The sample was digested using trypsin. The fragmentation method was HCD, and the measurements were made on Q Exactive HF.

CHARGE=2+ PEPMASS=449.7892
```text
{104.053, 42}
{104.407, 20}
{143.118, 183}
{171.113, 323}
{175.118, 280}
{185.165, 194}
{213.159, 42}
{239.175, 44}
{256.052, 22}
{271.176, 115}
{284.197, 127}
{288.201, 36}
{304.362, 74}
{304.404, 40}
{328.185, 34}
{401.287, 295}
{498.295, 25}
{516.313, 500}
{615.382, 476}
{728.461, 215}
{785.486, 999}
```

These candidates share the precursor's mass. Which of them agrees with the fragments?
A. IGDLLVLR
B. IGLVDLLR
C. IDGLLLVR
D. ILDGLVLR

B, namely IGLVDLLR. How many b and y ions match? 5 for A, 10 for B, 2 for C and 3 for D.

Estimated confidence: near certain, 99%
Peak annotations: a2 = 143.118; b2 = 171.113; y1 = 175.118; internal LV-CO = 185.165; internal LV = 213.159; y2-NH3 = 271.176; b3 = 284.197; y2 = 288.201; internal LVD = 328.185; y3 = 401.287; b5 = 498.295; y4 = 516.313; y5 = 615.382; y6 = 728.461; y7 = 785.486